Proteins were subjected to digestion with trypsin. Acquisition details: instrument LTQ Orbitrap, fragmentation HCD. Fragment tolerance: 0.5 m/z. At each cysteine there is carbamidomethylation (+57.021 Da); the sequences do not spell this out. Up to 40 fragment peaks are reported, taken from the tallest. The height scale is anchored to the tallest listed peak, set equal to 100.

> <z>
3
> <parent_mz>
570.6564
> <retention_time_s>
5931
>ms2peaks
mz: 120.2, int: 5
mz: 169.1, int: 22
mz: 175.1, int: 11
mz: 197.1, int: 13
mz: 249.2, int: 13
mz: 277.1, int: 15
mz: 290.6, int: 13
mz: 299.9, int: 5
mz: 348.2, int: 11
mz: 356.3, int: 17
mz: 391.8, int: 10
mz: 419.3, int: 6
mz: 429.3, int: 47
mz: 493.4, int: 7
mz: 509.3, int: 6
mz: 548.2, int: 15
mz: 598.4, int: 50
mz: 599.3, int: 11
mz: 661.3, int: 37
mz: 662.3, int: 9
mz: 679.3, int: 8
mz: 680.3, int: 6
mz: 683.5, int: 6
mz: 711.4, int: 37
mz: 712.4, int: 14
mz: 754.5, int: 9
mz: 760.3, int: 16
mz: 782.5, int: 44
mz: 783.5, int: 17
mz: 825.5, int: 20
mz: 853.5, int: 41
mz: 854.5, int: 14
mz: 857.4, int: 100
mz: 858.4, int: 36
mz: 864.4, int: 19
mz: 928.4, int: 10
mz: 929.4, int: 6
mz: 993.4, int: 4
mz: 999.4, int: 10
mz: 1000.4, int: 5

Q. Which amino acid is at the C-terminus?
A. Arginine, written R.

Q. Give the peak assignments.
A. 175.1 = y1, 197.1 = b2-NH3, 299.9 = b6²⁺, 356.3 = b7²⁺, 391.8 = b8²⁺, 419.3 = y3, 429.3 = y7²⁺, 509.3 = b5-H2O, 548.2 = y4, 598.4 = b6, 599.3 = b6 isotope, 661.3 = y5, 662.3 = y5 isotope, 711.4 = b7, 712.4 = b7 isotope, 760.3 = y6, 782.5 = b8, 783.5 = b8 isotope, 853.5 = b9, 854.5 = b9 isotope, 857.4 = y7, 858.4 = y7 isotope, 928.4 = y8, 929.4 = y8 isotope, 999.4 = y9, 1000.4 = y9 isotope

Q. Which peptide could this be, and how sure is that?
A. RGLISALAAPVLEEDR, 0.99